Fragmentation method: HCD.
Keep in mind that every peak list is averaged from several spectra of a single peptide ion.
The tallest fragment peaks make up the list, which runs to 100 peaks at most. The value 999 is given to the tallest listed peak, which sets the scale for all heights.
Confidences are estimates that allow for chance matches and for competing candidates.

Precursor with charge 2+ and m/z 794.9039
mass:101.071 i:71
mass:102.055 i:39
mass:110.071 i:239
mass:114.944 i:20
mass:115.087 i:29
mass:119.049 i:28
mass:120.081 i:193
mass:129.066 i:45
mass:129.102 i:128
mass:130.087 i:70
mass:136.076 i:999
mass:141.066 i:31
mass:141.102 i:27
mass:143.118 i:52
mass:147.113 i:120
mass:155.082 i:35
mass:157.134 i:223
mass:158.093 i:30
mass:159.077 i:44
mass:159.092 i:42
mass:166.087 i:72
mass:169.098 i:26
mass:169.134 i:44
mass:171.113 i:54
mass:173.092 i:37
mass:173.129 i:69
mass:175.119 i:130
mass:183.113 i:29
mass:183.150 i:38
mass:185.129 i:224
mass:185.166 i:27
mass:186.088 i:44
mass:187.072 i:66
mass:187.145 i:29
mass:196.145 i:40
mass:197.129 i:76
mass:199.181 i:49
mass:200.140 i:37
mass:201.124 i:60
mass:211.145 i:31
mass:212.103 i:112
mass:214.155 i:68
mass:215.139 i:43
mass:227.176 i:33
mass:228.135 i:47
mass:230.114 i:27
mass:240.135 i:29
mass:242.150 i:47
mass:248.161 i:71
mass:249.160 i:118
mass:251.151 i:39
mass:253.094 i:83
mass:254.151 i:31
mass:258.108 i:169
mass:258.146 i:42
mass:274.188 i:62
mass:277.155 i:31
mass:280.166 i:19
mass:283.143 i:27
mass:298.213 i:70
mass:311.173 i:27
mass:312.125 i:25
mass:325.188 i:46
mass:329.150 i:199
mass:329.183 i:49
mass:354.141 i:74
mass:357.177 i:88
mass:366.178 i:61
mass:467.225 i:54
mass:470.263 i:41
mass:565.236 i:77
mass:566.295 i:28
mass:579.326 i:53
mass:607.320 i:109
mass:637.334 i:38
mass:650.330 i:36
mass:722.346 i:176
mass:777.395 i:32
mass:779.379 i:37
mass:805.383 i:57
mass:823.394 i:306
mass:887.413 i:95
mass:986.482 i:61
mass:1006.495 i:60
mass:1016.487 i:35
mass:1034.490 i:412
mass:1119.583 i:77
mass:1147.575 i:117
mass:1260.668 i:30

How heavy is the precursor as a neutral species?
First m/z − 1.00728, then × 2: 1587.793 Da.

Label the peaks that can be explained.
y1 +F = 166.09 | y2 +Y = 329.15 | b2 +AD = 187.07 | b3 +A = 258.11 | b4 +V = 357.18 | b5 +L = 470.26 | b6 +H = 607.32 | b7 +D = 722.35 | b8 +T = 823.39 | b10 +PN = 1034.49 | b11 +I = 1147.58 | b12 +L = 1260.67 | b8-18 = 805.38 | b10-18 = 1016.49 | a2 = 159.08 | a3 = 230.11 | a4 = 329.18 | a6 = 579.33 | a10 = 1006.50 | a11 = 1119.58 | int. AV-28 = 143.12 | int. AV = 171.11 | int. IL-28 = 199.18 | int. NI-28 = 200.14 | int. PN = 212.10 | int. IL = 227.18 | int. NI = 228.14 | int. LY-28 = 249.16 | int. LH = 251.15 | int. HD = 253.09 | int. LY = 277.16 | int. PNI = 325.19 | int. HDT = 354.14 | int. LHD = 366.18 | int. LHDT = 467.23 | H immonium = 110.07 | F immonium = 120.08 | Y immonium = 136.08

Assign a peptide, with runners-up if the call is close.
1) ADAVLHDTPNILYF 99%

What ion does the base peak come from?
The peak at m/z 136.076 is assigned to Y immonium, which represents the immonium ion of tyrosine.

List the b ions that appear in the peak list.
b2, b3, b4, b5, b6, b7, b8, b10, b11 and b12.